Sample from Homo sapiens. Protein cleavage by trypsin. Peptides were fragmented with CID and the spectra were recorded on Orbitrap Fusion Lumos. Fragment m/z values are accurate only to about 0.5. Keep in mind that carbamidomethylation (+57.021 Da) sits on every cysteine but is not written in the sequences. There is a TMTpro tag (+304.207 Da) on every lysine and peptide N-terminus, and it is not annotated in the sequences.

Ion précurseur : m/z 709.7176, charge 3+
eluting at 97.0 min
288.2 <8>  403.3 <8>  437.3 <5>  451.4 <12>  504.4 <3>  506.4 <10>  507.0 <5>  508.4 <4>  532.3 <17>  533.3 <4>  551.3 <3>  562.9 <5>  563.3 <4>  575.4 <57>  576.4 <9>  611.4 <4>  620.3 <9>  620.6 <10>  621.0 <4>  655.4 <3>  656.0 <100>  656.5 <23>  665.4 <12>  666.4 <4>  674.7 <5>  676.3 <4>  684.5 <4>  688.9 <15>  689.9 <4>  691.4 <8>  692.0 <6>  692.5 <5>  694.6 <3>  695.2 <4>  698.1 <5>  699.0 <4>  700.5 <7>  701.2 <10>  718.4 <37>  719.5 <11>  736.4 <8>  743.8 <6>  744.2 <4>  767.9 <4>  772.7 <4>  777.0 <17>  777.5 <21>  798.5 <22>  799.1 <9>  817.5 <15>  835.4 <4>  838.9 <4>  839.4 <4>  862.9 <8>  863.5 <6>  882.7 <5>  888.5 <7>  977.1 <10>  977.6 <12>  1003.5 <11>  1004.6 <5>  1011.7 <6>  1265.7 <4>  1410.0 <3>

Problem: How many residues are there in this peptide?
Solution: It contains 16 residues.

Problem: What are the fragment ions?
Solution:
y2 288.2
y3 403.3
y4 532.3
y5 718.4
y6 817.5
y7 888.5
y8 1003.5
y13^2+ 777.0
b2 504.4
b3 575.4
b6 882.7
b7 1011.7
b7^2+ 506.4
b8^2+ 562.9
b9^2+ 620.6
b10^2+ 656.0
b11 1410.0
b12^2+ 798.5
b15^2+ 977.1
b4-17 655.4
b9-18^2+ 611.4
y4 iso1 533.3
b3 iso1 576.4
y5 iso1 719.5
y8 iso1 1004.6

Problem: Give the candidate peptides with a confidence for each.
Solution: QAAPPIELDAVWEDIR - very high

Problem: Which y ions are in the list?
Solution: y2, y3, y4, y5, y6, y7, y8 and y13.

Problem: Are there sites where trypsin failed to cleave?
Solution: Zero.

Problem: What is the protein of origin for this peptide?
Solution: Pre-mRNA-processing factor 40 homolog A (PRPF40A, O75400), residues 756 to 771.

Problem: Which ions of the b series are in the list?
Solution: b2, b3, b6, b7, b8, b9, b10, b11, b12 and b15.